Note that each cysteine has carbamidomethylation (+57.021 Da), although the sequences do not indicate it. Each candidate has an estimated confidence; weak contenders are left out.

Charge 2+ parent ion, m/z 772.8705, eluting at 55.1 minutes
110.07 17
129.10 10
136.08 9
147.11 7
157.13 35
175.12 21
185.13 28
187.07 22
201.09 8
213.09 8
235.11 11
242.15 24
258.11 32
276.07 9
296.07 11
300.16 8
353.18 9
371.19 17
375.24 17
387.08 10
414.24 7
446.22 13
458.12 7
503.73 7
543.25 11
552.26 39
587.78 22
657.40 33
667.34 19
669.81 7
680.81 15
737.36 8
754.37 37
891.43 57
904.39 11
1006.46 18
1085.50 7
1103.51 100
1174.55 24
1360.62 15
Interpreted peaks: 175.12 is y1; 375.24 is y3; 667.34 is y5; 754.37 is y6; 891.43 is y7; 446.22 is y7^2+; 1006.46 is y8; 503.73 is y8^2+; 1103.51 is y9; 552.26 is y9^2+; 1174.55 is y10; 587.78 is y10^2+; 1360.62 is y12; 680.81 is y12^2+; 737.36 is y13^2+; 185.13 is b2; 242.15 is b3; 371.19 is b4; 1085.50 is y9-H2O; 543.25 is y9-H2O^2+; 353.18 is b4-H2O; 157.13 is a2; 187.07 is internal GE; 201.09 is internal EA; 213.09 is internal PD; 258.11 is internal GEA; 300.16 is internal LGE; 110.07 is imm. H; 136.08 is imm. Y
Best hit: ALGEAPDHSYESLR (99%)
PTMs: none | Error: -0.2 ppm | Backbone bonds with an ion: 11 of 13 | Protein: Delta(3,5)-Delta(2,4)-dienoyl-CoA isomerase, mitochondrial (ECH1, Q13011) | Species: Homo sapiens | Measured neutral mass: 1543.726 Da

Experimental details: The sample is from Homo sapiens. Fragmentation = HCD.